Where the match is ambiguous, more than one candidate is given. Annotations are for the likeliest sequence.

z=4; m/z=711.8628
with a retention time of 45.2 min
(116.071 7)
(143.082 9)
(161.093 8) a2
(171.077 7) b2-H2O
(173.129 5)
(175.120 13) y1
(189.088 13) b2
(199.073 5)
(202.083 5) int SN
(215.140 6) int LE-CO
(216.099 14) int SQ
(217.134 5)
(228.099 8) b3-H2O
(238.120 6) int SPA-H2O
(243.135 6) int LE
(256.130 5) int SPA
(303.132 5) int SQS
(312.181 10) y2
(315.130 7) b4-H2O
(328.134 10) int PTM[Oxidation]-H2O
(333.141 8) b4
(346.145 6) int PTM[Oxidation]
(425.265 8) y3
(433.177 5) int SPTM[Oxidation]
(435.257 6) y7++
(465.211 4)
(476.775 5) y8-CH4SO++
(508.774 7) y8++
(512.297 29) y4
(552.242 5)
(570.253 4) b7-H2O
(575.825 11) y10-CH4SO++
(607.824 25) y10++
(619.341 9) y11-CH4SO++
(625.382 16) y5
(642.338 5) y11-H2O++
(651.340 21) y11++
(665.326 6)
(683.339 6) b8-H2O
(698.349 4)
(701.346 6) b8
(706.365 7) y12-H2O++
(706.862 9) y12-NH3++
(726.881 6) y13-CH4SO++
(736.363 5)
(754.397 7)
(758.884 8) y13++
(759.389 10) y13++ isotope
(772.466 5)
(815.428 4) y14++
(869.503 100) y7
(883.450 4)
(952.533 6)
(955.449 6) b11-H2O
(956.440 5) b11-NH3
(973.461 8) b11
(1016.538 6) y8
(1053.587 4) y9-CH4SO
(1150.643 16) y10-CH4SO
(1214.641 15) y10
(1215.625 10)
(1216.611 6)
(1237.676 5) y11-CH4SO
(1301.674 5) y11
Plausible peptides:
1. STGSPASLASNLEISQSPTM[Oxidation]PFLSLHR: firm, 99%
Mods: oxidation on M20
Elemental formula: C122H198N34O42S
Calculated monoisotopic mass: 2843.4124 Da
Matched intensity: 85%

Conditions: The sample was sourced from Homo sapiens. The proteins had been digested by trypsin. Method used for fragmentation: HCD.